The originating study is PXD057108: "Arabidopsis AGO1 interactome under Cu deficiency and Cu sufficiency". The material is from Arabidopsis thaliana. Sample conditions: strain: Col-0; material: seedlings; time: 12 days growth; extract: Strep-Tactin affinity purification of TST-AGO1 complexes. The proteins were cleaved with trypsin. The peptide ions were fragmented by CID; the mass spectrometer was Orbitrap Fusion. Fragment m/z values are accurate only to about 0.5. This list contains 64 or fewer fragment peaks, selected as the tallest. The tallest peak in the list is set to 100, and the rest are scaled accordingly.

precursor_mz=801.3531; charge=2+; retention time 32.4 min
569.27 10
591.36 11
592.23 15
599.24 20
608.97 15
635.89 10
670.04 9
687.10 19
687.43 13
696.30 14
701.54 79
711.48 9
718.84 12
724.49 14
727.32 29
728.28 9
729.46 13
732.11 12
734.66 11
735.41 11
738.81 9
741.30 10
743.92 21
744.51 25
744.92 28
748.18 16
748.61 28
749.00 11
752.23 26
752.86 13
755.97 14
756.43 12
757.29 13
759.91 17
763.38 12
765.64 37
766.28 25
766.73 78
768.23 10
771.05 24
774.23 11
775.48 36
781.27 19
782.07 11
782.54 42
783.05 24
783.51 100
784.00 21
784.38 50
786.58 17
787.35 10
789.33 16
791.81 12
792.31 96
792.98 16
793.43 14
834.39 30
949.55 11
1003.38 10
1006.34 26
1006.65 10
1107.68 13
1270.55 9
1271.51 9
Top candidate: AEMYTGDEIC[Carbamidomethyl]REK [firm, 99%]
Mods: carbamidomethylation on C10
Formula: C65H104N18O25S2
Theoretical neutral mass: 1600.6861 Da
Precursor mass error: +3.4 ppm
Intensity explained: 24%
Bonds covered: 8 of 12
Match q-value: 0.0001
Observed mass: 1600.692 Da
Residues the ladder does not order: E8-I9, C10-K13
Assigned peaks: y4 592.23 | y11(2+) 701.54 | y12(2+) 765.64 | b7 768.23 | precursor-18(2+) 792.31 | y6 834.39 | y7 949.55 | y8 1006.34 | y9 1107.68 | y10 1270.55 | y10 M+1 1271.51